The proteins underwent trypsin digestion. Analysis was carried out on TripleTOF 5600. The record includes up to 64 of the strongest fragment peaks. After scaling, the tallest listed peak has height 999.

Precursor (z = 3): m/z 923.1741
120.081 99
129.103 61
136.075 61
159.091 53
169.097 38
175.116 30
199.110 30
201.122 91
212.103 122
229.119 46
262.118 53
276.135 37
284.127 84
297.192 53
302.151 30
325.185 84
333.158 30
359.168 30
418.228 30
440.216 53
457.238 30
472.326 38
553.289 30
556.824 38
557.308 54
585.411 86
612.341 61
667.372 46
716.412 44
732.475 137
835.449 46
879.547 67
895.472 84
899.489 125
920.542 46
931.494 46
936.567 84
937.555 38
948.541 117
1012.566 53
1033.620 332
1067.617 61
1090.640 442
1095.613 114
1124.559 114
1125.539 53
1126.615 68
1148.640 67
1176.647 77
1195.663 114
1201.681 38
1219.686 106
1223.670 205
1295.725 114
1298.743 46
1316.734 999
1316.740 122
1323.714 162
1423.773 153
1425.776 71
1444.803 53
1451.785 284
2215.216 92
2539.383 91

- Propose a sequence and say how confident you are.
  #1 DLPNIWRPALFQPEGPGFFLAILR: near certain

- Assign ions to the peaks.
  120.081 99 imm F
129.103 61 n/a
136.075 61 n/a
159.091 53 imm W
169.097 38 internal PA
175.116 30 y1
199.110 30 n/a
201.122 91 a2
212.103 122 internal PN
229.119 46 b2
262.118 53 n/a
276.135 37 internal FQ
284.127 84 n/a
297.192 53 n/a
302.151 30 internal PGF
325.185 84 internal LPN
333.158 30 n/a
359.168 30 internal GPGF
418.228 30 n/a
440.216 53 b4
457.238 30 n/a
472.326 38 y4
553.289 30 b5
556.824 38 n/a
557.308 54 internal PALFQ
585.411 86 y5
612.341 61 n/a
667.372 46 internal PNIWR
716.412 44 n/a
732.475 137 y6
835.449 46 n/a
879.547 67 y7
895.472 84 b7
899.489 125 n/a
920.542 46 n/a
931.494 46 n/a
936.567 84 y8
937.555 38 n/a
948.541 117 n/a
1012.566 53 n/a
1033.620 332 y9
1067.617 61 n/a
1090.640 442 y10
1095.613 114 n/a
1124.559 114 n/a
1125.539 53 n/a
1126.615 68 n/a
1148.640 67 n/a
1176.647 77 b10
1195.663 114 n/a
1201.681 38 y11-H2O
1219.686 106 y11
1223.670 205 n/a
1295.725 114 a11
1298.743 46 y12-H2O
1316.734 999 y12
1316.740 122 n/a
1323.714 162 b11
1423.773 153 n/a
1425.776 71 n/a
1444.803 53 y13
1451.785 284 b12
2215.216 92 y19
2539.383 91 y22

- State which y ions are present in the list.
  y1, y4, y5, y6, y7, y8, y9, y10, y11, y12, y13, y19 and y22.